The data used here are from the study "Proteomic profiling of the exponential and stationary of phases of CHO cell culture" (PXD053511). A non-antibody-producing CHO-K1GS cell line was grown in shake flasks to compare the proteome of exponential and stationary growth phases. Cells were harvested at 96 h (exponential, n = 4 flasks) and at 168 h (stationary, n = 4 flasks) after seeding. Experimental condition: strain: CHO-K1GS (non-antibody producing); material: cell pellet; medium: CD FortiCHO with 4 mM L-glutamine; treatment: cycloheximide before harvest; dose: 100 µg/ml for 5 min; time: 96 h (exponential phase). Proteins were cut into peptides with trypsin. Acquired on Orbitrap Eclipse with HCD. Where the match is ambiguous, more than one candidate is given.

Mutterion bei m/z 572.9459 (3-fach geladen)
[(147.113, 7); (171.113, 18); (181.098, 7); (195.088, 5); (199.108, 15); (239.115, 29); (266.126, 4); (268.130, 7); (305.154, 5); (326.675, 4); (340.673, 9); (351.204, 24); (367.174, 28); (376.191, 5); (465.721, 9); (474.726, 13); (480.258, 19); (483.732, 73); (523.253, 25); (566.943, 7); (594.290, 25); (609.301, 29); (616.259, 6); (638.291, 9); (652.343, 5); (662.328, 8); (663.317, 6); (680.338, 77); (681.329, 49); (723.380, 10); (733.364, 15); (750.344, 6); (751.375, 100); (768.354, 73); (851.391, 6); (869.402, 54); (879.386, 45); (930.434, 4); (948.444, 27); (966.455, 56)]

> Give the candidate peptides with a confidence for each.
THQIEAAPTSSAGDGFK [high]

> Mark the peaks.
147.113  y1
171.113  internal PT-CO
181.098  internal PT-H2O
199.108  internal PT
239.115  b2
266.126  internal HQ
305.154  b5++
340.673  b6++
351.204  y3
367.174  b3
376.191  b7++
474.726  y10-H2O++
480.258  b4
483.732  y10++
523.253  y5
566.943  precursor-H2O+++
594.290  y6
609.301  b5
652.343  a6
662.328  b6-H2O
663.317  b6-NH3
680.338  b6
681.329  y7
723.380  a7
733.364  b7-H2O
750.344  y8-H2O
751.375  b7
768.354  y8
851.391  y9-H2O
869.402  y9
948.444  y10-H2O
966.455  y10

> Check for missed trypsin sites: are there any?
Zero missed sites.